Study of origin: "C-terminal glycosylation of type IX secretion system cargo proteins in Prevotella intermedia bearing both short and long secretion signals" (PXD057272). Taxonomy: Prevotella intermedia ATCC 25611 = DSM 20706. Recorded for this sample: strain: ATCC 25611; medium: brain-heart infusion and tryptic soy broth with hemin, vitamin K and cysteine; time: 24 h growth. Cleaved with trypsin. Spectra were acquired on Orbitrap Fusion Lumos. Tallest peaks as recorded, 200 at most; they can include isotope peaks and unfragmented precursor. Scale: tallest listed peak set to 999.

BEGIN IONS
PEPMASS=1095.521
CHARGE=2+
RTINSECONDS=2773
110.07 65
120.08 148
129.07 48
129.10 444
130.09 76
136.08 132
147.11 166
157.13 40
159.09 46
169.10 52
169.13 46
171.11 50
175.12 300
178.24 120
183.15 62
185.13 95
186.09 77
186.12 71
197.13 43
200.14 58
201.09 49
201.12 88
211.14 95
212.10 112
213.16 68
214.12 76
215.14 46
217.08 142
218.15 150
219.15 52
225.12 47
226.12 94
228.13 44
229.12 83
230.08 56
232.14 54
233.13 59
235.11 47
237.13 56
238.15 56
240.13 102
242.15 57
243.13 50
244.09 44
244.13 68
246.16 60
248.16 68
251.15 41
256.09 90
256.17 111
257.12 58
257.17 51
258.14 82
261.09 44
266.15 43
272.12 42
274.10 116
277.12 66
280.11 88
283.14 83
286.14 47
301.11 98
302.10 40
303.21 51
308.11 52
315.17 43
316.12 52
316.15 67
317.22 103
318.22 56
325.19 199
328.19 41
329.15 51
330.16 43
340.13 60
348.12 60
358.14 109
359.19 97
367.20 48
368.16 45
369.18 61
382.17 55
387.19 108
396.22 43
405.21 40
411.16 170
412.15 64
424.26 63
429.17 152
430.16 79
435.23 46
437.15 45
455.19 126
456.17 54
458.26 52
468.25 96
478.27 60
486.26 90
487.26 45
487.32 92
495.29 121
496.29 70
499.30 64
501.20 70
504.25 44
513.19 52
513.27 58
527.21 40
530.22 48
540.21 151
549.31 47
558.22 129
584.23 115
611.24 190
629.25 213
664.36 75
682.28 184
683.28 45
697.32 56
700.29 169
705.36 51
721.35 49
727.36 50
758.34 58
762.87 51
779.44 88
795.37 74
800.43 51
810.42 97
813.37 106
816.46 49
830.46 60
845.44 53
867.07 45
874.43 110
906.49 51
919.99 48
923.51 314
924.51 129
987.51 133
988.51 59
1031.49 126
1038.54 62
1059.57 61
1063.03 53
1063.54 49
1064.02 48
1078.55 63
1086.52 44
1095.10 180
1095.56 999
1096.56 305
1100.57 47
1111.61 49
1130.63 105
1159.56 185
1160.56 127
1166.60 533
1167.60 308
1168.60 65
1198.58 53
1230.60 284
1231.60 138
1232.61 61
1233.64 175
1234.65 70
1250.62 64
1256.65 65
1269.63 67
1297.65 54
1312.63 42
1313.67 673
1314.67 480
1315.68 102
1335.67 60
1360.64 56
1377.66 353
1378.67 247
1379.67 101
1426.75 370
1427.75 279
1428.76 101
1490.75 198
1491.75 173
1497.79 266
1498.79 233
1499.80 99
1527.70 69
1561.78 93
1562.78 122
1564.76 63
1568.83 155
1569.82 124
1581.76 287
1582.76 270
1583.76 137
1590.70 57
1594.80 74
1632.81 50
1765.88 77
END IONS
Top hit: AGAGGDEAALFAGDIFNM[+15.9949]YKR (confidence 99%)
Modified residues: oxidation on M18; Formula: C96H144N26O31S; Cleavages seen: 14 of 20; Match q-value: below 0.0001; Protein: Peptide chain release factor 1 (prfA, A0A0H5B103); Protein's organism: Prevotella intermedia
Annotated peaks:
imm F: 120.08
b2: 129.07
imm Y: 136.08
y1: 175.12
internal-GAG: 186.09
internal-GGD: 230.08
internal-AGD: 244.09
internal-AAL: 256.17
b4: 257.12
internal-EAA: 272.12
internal-GDI: 286.14
internal-AGGD: 301.11
internal-GDE: 302.10
y2: 303.21
internal-DEA: 316.12
b6-H2O: 411.16
b6: 429.17
a7: 530.22
b7-H2O: 540.21
y4-CH4SO: 549.31
b7: 558.22
b8-H2O: 611.24
b8: 629.25
b9-H2O: 682.28
b9-H2O 13C: 683.28
b9: 700.29
y5: 727.36
b10-H2O: 795.37
y6-CH4SO: 810.42
b10: 813.37
y6: 874.43
y7-CH4SO: 923.51
y7-CH4SO 13C: 924.51
y7: 987.51
y7 13C: 988.51
b12: 1031.49
y8-CH4SO: 1038.54
precursor-H2O(2+): 1086.52
y9-CH4SO: 1095.56
y9-CH4SO 13C: 1096.56
y9: 1159.56
y9 13C: 1160.56
y10-CH4SO: 1166.60
y10-CH4SO 13C: 1167.60
y10-CH4SO 13C2: 1168.60
y10: 1230.60
y10 13C: 1231.60
y10 13C2: 1232.61
y11-CH4SO: 1313.67
y11-CH4SO 13C: 1314.67
y11-CH4SO 13C2: 1315.68
y11-NH3: 1360.64
y11: 1377.66
y11 13C: 1378.67
y11 13C2: 1379.67
y12-CH4SO: 1426.75
y12-CH4SO 13C: 1427.75
y12-CH4SO 13C2: 1428.76
y12: 1490.75
y12 13C: 1491.75
y13-CH4SO: 1497.79
y13-CH4SO 13C: 1498.79
y13-CH4SO 13C2: 1499.80
y13: 1561.78
y13 13C: 1562.78
y14-CH4SO: 1568.83
y14-CH4SO 13C: 1569.82
y14: 1632.81